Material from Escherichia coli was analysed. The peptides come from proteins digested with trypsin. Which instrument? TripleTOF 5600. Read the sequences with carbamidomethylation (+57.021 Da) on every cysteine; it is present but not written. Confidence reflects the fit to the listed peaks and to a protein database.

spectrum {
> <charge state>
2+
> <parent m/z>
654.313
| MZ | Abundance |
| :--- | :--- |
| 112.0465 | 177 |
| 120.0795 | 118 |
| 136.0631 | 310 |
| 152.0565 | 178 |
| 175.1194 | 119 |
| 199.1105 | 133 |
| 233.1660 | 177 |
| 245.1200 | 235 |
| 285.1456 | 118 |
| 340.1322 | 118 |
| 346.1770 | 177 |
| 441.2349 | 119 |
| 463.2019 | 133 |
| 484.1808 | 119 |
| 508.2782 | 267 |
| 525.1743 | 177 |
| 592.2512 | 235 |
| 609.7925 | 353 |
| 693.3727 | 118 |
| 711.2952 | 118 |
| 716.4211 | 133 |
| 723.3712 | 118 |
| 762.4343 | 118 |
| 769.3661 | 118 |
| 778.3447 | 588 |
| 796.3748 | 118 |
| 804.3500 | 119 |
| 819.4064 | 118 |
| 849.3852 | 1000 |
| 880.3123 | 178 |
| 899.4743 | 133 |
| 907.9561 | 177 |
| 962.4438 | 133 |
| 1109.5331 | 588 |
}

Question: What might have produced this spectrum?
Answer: TPFLAWCEQR
Posterior probability: 0.99

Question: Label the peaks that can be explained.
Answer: y(1)+ 175.1194 | y(4)+ 592.2512 | y(5)+ 778.3447 | y(7)+ 962.4438 | y(8)+ 1109.5331 | b(2)+ 199.1105 | b(3)+ 346.1770 | imm(F) 120.0795

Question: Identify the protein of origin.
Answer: Shikimate dehydrogenase (NADP(+)) (aroE, Q8X8F9), residues 220 to 229.

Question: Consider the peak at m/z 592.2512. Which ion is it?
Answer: The ion observed at m/z 592.2512 is y(4)+. It represents the last 4 residues (CEQR), charge 1+.

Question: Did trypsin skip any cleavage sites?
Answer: No, none.

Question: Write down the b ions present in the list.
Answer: b2 and b3.